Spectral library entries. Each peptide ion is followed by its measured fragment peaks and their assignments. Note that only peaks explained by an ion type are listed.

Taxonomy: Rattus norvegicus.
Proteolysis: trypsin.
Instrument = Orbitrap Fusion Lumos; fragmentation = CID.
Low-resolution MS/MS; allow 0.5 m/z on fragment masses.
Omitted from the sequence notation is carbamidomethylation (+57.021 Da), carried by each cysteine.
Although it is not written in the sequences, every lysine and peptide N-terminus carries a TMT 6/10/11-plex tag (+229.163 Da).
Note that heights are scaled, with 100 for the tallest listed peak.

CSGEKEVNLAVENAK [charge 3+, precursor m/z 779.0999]
[376.32, 9] y1|[390.23, 3] b1|[447.33, 8] y2|[510.77, 4] b5 2+|[561.40, 26] y3|
[562.35, 4] y3 isotope|[575.42, 28] b6 2+|[624.85, 17] b7 2+|[663.26, 8] b4|[672.46, 5] y4-H2O|
[681.89, 48] b8 2+|[690.40, 32] y4|[691.39, 9] y4 isotope|[729.54, 2] b9-H2O 2+|[738.66, 100] b9 2+|
[773.35, 12] p-H2O 3+|[773.97, 12] b10 2+|[789.52, 22] y5|[790.45, 7] y5 isotope|[823.46, 25] b11 2+|
[837.25, 10] y11 2+|[860.52, 24] y6|[861.48, 9] y6 isotope|[888.26, 37] b12 2+|[930.27, 5] y13 2+|
[945.27, 18] b13 2+|[973.75, 21] y14 2+ or y7|[980.88, 16] b14 2+|[1070.60, 2] y8-NH3|[1087.64, 11] y8|
[1186.72, 5] y9|[1187.68, 2] y9 isotope
Posterior probability: 0.99

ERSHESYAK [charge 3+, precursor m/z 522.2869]
[358.23, 7] y1-H2O|[370.36, 18] b4 2+|[376.28, 22] y1|[434.74, 36] b5 2+|[447.26, 36] y2|
[448.30, 8] y2 isotope|[478.40, 19] b6 2+|[482.43, 7] y6 2+|[516.42, 100] p-H2O 3+|[559.82, 12] b7 2+|
[585.29, 6] b3-NH3|[604.14, 20] y8 2+|[610.34, 20] y3|[611.30, 5] y3 isotope|[697.37, 58] y4|
[698.35, 8] y4 isotope|[826.47, 9] y5
Posterior probability: 0.99

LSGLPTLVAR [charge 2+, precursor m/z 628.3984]
[315.22, 22] a1|[343.26, 33] b1|[430.25, 12] b2|[487.29, 22] b3|[572.40, 20] a4|
[600.38, 79] b4|[619.43, 75] p-H2O 2+|[656.40, 51] y6|[769.39, 14] y7|[780.49, 20] b6-H2O|
[798.56, 23] b6|[826.57, 23] y8|[893.56, 9] b7-H2O|[911.57, 32] b7|[913.55, 100] y9|
[1010.68, 33] b8|[1081.71, 33] b9
Posterior probability: 0.99

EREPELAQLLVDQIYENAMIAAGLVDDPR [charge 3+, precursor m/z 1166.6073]
[648.38, 8] b9 2+|[705.10, 9] b10 2+|[771.45, 10] y7|[812.22, 22] b12 2+|[842.51, 12] y8|
[876.22, 11] b13 2+|[913.56, 19] y9|[914.70, 6] y9 isotope|[932.77, 16] b14 2+|[966.59, 6] b6-NH3|
[1014.35, 12] b15 2+|[1026.58, 7] y10|[1078.46, 12] b16 2+|[1135.83, 19] b17 2+|[1237.05, 24] b19 2+|
[1293.44, 44] b20 2+|[1329.03, 32] b21 2+|[1342.70, 8] y13|[1364.53, 26] b22 2+|[1392.77, 20] b23 2+|
[1449.60, 16] b24 2+|[1499.09, 15] b25 2+|[1556.73, 25] b26 2+|[1613.89, 100] b27 2+|[1634.92, 9] y15|
[1635.86, 7] y15 isotope
Posterior probability: 0.99

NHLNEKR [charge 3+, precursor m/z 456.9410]
[175.19, 9] y1|[266.70, 66] y2 2+|[344.20, 8] b1|[388.33, 3] y4 2+|[399.04, 11] b6 3+|
[435.78, 100] y5-H2O 2+|[444.96, 13] y5 2+|[451.24, 100] p-H2O 3+|[481.26, 17] b2|[482.28, 4] b2 isotope|
[513.34, 10] y6 2+|[594.31, 5] b3|[597.72, 46] b6 2+|[708.40, 3] b4|[837.41, 21] b5|
[838.41, 6] b5 isotope
Posterior probability: 0.99